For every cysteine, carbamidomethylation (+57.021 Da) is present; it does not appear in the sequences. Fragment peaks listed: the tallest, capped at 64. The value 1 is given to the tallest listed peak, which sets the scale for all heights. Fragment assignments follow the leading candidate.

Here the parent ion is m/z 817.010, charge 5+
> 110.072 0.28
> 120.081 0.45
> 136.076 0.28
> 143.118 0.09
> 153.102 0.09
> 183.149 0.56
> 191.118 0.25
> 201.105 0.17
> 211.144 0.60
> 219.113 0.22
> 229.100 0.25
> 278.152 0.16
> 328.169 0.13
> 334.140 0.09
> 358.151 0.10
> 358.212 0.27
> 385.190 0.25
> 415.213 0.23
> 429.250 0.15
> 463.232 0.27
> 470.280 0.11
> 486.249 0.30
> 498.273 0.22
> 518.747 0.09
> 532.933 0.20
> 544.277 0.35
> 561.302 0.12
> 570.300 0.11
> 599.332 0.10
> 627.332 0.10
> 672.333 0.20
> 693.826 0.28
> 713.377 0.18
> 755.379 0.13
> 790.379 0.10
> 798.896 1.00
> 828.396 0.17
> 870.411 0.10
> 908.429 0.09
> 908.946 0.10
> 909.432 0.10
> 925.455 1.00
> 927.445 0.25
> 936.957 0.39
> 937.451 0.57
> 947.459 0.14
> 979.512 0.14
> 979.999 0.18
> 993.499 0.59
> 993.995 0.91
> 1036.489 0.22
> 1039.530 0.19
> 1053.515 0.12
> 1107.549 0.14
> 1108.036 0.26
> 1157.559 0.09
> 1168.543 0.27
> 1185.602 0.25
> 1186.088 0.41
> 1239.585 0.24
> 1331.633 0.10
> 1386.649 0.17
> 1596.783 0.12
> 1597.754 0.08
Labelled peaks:
278.15 → y2+
415.21 → y3+
486.25 → y4+
599.33 → y5+
713.38 → y6+
828.40 → y7+
925.46 → y8+
463.23 → y8++
1053.52 → y9+
1168.54 → y10+
1239.59 → y11+
1386.65 → y12+
693.83 → y12++
1596.78 → y14+
798.90 → y14++
532.93 → y14+++
219.11 → b2+
570.30 → b5+
627.33 → b6+
755.38 → b8+
1039.53 → b11+
1331.63 → b13+
936.96 → b18++
993.50 → b19++
1036.49 → y9-NH3+
518.75 → y9-NH3++
790.38 → y14-NH3++
201.11 → b2-H2O+
909.43 → b10-NH3+
191.12 → a2+
183.15 → internal-IP-CO
211.14 → internal-IP
334.14 → internal-FAD
358.15 → internal-YHG
358.21 → internal-PLF
429.25 → internal-PLFA
544.28 → internal-PLFAD
672.33 → internal-PLFADQ
110.07 → imm H
120.08 → imm F
136.08 → imm Y
937.45 → b18++ isotope
994.00 → b19++ isotope
Possible identities:
* AFITHGGANGIYEAIYHGIPM[Oxidation]VGVPLFADQPDNIAHMK, 0.99
Molecular formula: C186H278N48O52S2
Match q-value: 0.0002
Protein match: UDP-glucuronosyltransferase 2B4 (UGT2B4, P06133)
Taxon: Homo sapiens
Precursor neutral mass: 4080.014 Da

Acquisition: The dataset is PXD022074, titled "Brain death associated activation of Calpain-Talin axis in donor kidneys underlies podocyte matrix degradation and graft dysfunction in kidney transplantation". The sample was prepared from Homo sapiens. Sample conditions: run type: fraction series; material: kidney cortex biopsy, pooled; fraction: gel slice 13. Proteins were proteolysed with trypsin. Acquired on Q Exactive HF.